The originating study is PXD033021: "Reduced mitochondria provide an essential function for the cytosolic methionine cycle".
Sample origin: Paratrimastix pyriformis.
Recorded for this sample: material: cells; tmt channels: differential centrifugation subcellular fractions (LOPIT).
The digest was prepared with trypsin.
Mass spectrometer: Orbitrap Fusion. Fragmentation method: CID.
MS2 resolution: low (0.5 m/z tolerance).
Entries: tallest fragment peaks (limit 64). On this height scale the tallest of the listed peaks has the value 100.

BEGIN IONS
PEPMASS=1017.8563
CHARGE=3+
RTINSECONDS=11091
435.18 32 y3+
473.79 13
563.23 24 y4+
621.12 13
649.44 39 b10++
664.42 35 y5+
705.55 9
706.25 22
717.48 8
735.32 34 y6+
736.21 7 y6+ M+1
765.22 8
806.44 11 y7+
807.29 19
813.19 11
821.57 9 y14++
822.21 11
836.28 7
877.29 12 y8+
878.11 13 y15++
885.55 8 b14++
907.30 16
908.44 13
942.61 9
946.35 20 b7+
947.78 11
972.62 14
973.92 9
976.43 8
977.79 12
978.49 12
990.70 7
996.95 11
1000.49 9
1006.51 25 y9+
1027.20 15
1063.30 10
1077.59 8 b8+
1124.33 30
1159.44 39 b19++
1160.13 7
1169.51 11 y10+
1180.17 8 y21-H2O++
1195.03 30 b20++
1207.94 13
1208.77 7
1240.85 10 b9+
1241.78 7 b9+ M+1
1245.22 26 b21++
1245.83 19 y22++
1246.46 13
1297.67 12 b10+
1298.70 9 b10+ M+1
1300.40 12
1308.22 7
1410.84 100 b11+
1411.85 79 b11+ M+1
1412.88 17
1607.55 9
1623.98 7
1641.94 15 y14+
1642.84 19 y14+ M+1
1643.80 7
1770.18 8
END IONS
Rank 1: (+229.16)-FGQLAAEMYGIPVYLYEAAATQPYR
Conf.: confident, 99%
Calculated mass: 3050.5415 Da
Error: +1.8 ppm
Bond coverage: 15 of 24
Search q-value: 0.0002
Taxon: Paratrimastix pyriformis
Measured neutral mass: 3050.547 Da
Order not shown by the fragments: F1-Q3, L4-E7, P12-Y14, P23-R25